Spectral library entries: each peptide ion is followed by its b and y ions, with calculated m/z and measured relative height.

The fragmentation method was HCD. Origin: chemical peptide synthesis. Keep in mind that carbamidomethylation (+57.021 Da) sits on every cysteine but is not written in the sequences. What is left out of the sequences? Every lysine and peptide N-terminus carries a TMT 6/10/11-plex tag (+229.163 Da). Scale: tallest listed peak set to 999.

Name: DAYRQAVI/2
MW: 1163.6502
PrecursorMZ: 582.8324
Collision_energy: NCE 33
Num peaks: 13
132.102 140 y(1)+
231.170 260 y(2)+
345.197 629 b(1)+
368.203 759 b(4)++
416.234 260 b(2)+
432.232 350 b(5)++
467.751 719 b(6)++
517.285 999 b(7)++
579.298 370 b(3)+
586.367 70 y(5)+
735.399 160 b(4)+
749.430 110 y(6)+
820.468 689 y(7)+

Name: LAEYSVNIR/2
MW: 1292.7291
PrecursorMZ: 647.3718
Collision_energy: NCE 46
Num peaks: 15
175.119 999 y(1)+
288.203 110 y(2)+
343.254 490 b(1)+
402.246 80 y(3)+
414.291 380 b(2)+
501.314 70 y(4)+
543.334 919 b(3)+
588.346 70 y(5)+
706.397 460 b(4)+
751.410 170 y(6)+
793.429 430 b(5)+
880.452 40 y(7)+
892.498 50 b(6)+
951.489 110 y(8)+
1006.541 40 b(7)+

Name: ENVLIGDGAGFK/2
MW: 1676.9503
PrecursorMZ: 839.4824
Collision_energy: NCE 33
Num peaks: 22
359.213 310 b(1)+
376.276 370 y(1)+
473.256 450 b(2)+
523.344 90 y(2)+
572.324 649 b(3)+
580.366 280 y(3)+
651.403 70 y(4)+
685.408 879 b(4)+
708.424 999 y(5)+
798.492 509 b(5)+
823.451 130 y(6)+
855.514 110 b(6)+
880.473 849 y(7)+
970.541 539 b(7)+
993.557 440 y(8)+
1027.562 70 b(8)+
1098.599 120 b(9)+
1106.641 320 y(9)+
1155.621 70 b(10)+
1205.709 80 y(10)+
1302.689 80 b(11)+
1319.752 170 y(11)+

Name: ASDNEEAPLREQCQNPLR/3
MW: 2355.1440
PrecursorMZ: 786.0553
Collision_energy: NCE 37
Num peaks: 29
175.119 818 y(1)+
301.207 227 b(1)+
385.256 318 y(3)+
388.239 91 b(2)+
499.299 91 y(4)+
503.266 681 b(3)+
617.309 363 b(4)+
627.357 136 y(5)+
656.838 91 b(10)++
657.341 45 y(10)++
705.867 136 y(11)++
721.360 45 b(11)++
741.386 999 y(12)++
746.352 636 b(5)+
787.388 182 y(6)+
805.907 318 y(13)++
865.404 136 b(13)++
870.428 45 y(14)++
875.394 772 b(6)+
915.447 454 y(7)+
927.450 726 y(15)++
929.434 272 b(14)++
946.432 590 b(7)+
984.963 45 y(16)++
986.455 772 b(15)++
1028.479 272 y(17)++
1034.981 136 b(16)++
1044.489 409 y(8)+
1091.523 318 b(17)++

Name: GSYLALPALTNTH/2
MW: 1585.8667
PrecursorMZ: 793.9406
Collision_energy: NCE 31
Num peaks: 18
156.077 889 y(1)+
257.124 250 y(2)+
371.167 130 y(3)+
472.215 150 y(4)+
537.287 30 b(3)+
585.299 70 y(5)+
650.371 50 b(4)+
656.336 20 y(6)+
721.408 460 b(5)+
753.389 210 y(7)+
834.492 999 b(6)+
866.473 20 y(8)+
931.545 30 b(7)+
1002.582 210 b(8)+
1115.666 180 b(9)+
1216.714 60 b(10)+
1330.757 90 b(11)+
1431.804 200 b(12)+

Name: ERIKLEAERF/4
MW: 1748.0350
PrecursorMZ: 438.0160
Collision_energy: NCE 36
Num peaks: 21
166.086 272 y(1)+
258.161 394 b(2)++
322.187 272 y(2)+
329.223 61 b(4)+++
359.213 333 b(1)+
366.918 61 b(5)+++
409.932 545 b(6)+++
412.250 91 y(8)+++
433.611 182 b(7)+++
451.230 151 y(3)+
464.284 182 y(9)+++
476.626 939 b(8)+++
515.314 151 b(2)+
522.267 999 y(4)+
561.329 454 y(7)++
614.395 121 b(6)++
617.871 242 y(8)++
628.398 272 b(3)+
651.310 878 y(5)+
714.435 151 b(8)++
764.394 515 y(6)+